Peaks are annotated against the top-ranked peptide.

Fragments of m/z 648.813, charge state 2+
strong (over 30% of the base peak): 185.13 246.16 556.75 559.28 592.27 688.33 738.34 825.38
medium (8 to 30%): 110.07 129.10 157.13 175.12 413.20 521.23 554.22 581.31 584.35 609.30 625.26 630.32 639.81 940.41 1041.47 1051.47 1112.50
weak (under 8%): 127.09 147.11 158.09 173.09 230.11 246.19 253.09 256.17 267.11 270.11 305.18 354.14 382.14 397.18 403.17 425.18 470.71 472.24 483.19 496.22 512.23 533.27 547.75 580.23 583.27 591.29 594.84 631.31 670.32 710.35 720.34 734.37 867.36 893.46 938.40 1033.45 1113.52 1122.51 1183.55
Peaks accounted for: 175.12 [y1 +R]; 246.16 [y2 +A]; 559.28 [y5 +PTD]; 688.33 [y6 +E]; 825.38 [y7 +H]; 413.20 [y7²⁺]; 940.41 [y8 +D]; 470.71 [y8²⁺]; 1041.47 [y9 +T]; 521.23 [y9²⁺]; 1112.50 [y10 +A]; 556.75 [y10²⁺]; 592.27 [y11²⁺ +A]; 185.13 [b2 +IA]; 256.17 [b3 +A]; 472.24 [b5 +TD]; 609.30 [b6 +H]; 738.34 [b7 +E]; 1051.47 [b10 +PTD]; 1122.51 [b11 +A]; 158.09 [y1-NH3]; 670.32 [y6-H2O]; 512.23 [y9-H2O²⁺]; 547.75 [y10-H2O²⁺]; 583.27 [y11-H2O²⁺]; 591.29 [b6-H2O]; 720.34 [b7-H2O]; 1033.45 [b10-H2O]; 157.13 [a2]; 581.31 [a6]; 710.35 [a7]; 639.81 [parent-H2O²⁺]; 173.09 [int AT]; 253.09 [int DH]; 267.11 [int HE]; 354.14 [int TDH]; 382.14 [int DHE]; 425.18 [int ATDH]; 110.07 [H immonium]
Suggested sequence: IAATDHEPTDAR
Est. probability: 99%
Mods: none
Calculated mass: 1295.6106 Da
Explained intensity: 81%
Bond coverage: 9 of 11
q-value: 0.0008
Order not shown by the fragments: P8-D10

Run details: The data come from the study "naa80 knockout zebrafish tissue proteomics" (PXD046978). The sample derives from Danio rerio. The proteins underwent trypsin digestion. The peptide ions were fragmented by HCD; the mass spectrometer was Orbitrap Exploris 480.